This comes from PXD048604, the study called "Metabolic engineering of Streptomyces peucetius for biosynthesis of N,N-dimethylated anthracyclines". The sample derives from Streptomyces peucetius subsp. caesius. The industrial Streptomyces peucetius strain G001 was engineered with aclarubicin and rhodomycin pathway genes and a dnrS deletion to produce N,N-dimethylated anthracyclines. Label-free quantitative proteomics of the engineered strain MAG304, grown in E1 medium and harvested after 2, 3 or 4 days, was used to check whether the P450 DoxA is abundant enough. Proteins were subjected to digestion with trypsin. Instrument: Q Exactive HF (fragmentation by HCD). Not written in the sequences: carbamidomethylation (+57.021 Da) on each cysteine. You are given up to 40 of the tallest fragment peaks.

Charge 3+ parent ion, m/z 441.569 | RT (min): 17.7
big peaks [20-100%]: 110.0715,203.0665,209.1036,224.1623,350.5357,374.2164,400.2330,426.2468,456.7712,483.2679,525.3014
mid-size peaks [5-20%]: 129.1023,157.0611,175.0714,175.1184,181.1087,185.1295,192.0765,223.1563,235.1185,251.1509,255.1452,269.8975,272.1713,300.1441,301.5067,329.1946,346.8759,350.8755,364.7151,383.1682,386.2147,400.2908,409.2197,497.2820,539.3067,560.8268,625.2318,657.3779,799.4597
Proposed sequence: SDAHLAATGARPR
Certainty: 0.99
Modified residues: none | Formula: C54H91N21O18 | Monoisotopic mass: 1321.6851 Da | Bond coverage: 8 of 12 | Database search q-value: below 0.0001 | Precursor neutral mass: 1321.685 Da
Explained peaks: 110.0715 is imm. H | 175.0714 is a2 | 175.1184 is y1 | 181.1087 is int(AH-CO) | 185.1295 is int(LA) | 203.0665 is b2 | 209.1036 is int(AH) | 223.1563 is int(HL-CO) | 251.1509 is int(HL) | 255.1452 is y2-NH3 | 272.1713 is y2 | 329.1946 is y6²⁺ | 350.5357 is y10³⁺ | 364.7151 is y7²⁺ | 374.2164 is y11³⁺ | 386.2147 is int(TGAR) | 400.2330 is y8²⁺ | 456.7712 is y9²⁺ | 525.3014 is y10²⁺ | 539.3067 is y5-NH3 | 560.8268 is y11²⁺ | 657.3779 is y6 | 799.4597 is y8